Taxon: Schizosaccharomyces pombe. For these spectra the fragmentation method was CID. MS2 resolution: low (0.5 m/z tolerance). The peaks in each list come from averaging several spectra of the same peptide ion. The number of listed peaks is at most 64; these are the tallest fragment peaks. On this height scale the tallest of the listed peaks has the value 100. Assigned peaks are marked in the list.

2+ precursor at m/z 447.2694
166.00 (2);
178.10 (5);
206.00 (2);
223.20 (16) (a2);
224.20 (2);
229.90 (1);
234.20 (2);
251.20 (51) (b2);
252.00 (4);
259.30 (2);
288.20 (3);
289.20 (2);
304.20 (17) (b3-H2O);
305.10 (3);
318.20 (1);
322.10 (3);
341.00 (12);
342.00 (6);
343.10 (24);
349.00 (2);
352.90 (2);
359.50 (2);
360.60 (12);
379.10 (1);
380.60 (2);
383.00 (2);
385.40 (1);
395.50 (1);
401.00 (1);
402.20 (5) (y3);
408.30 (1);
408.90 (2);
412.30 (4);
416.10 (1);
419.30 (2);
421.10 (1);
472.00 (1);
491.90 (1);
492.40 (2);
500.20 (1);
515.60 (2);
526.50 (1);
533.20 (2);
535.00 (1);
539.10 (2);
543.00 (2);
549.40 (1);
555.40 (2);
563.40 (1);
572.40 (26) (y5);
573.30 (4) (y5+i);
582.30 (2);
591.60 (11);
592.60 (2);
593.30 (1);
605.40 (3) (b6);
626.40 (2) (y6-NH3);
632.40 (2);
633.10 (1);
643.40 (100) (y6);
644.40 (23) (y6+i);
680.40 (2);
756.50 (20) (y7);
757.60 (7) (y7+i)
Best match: HLAGLLNR
How sure: near certain
Mods: none; Molecular formula: C39H68N14O10; Theoretical neutral mass: 892.5243 Da; Matched intensity: 64%; Cleavages seen: 5 of 7; Protein: Ubiquitin carboxyl-terminal hydrolase 15 (ubp15, Q9UTT1); Protein's organism: Schizosaccharomyces pombe; Stretches of unproven order: G4-L5, N7-R8